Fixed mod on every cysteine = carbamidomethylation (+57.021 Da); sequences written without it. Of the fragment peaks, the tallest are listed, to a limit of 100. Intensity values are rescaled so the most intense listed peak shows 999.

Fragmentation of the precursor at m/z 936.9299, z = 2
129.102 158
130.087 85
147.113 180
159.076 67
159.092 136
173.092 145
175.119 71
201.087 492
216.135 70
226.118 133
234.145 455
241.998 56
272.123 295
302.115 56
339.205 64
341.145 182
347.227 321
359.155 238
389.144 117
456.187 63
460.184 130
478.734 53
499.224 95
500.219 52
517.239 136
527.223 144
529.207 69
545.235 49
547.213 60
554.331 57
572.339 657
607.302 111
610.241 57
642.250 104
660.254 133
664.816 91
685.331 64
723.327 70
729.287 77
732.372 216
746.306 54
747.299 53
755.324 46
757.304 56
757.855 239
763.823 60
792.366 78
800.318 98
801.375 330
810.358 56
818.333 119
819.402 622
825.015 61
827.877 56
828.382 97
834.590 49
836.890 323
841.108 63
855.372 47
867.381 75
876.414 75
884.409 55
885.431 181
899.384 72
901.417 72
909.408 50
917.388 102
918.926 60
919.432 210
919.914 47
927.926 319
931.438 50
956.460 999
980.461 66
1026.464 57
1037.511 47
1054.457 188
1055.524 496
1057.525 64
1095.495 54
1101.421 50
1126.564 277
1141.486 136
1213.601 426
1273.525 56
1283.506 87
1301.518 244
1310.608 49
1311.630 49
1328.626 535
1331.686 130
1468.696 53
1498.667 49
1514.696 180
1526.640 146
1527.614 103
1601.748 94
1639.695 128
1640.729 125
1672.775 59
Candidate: AEASWDSAVHSCPQLSK
Match confidence: secure
Not ruled out: -
PTMs: only the fixed ones | Elemental formula: C79H121N23O28S | Theoretical neutral mass: 1871.8472 Da | Explained intensity: 81% | Bonds covered: 15 of 16 | Protein: Kinesin family member 13B (Kif13b, A0A286YCV9) | Protein positions: 1222-1238 | Protein's organism: Mus musculus | Observed mass: 1871.845 Da | Residues whose order the peaks leave open: P13-Q14
Annotated peaks: y1 +K = 147.113 | y2 +S = 234.145 | y3 +L = 347.227 | y5 +PQ = 572.339 | y6 +C = 732.372 | y7 +S = 819.402 | y8 +H = 956.460 | y8++ = 478.734 | y9 +V = 1055.524 | y10 +A = 1126.564 | y11 +S = 1213.601 | y11++ = 607.302 | y12 +D = 1328.626 | y12++ = 664.816 | y13 +W = 1514.696 | y13++ = 757.855 | y14 +S = 1601.748 | y14++ = 801.375 | y15 +A = 1672.775 | y15++ = 836.890 | y16++ +E = 901.417 | b2 +AE = 201.087 | b3 +A = 272.123 | b4 +S = 359.155 | b5 +W = 545.235 | b6 +D = 660.254 | b7 +S = 747.299 | b8 +A = 818.333 | b9 +V = 917.388 | b10 +H = 1054.457 | b11 +S = 1141.486 | b12 +C = 1301.518 | b14 +PQ = 1526.640 | b14++ = 763.823 | y1-H2O = 129.102 | y1-NH3 = 130.087 | y2-H2O = 216.135 | y5-H2O = 554.331 | y9-H2O = 1037.511 | y12-H2O = 1310.608 | y14-H2O++ = 792.366 | y15-H2O++ = 827.877 | y15-NH3++ = 828.382 | b4-H2O = 341.145 | b5-H2O = 527.223 | b6-H2O = 642.250 | b7-H2O = 729.287 | b8-H2O = 800.318 | b9-H2O = 899.384 | b12-H2O = 1283.506 | b16-NH3++ = 855.372 | a2 = 173.092 | a5 = 517.239 | a10 = 1026.464 | a12 = 1273.525 | precursor-H2O++ = 927.926 | internal AS = 159.076 | internal PQ = 226.118 | internal WD = 302.115 | internal PQL = 339.205 | internal SWD = 389.144 | internal ASWD = 460.184 | immonium W = 159.092

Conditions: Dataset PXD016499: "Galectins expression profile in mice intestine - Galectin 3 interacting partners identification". Sampled organism(s): Mus musculus. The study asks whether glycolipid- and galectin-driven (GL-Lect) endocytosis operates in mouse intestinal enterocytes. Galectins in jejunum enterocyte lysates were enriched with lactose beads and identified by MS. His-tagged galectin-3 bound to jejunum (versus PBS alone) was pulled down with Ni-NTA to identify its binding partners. The sample: strain: C57BL/6; material: jejunum enterocytes. Cleavage enzyme: trypsin. Fragmentation by HCD.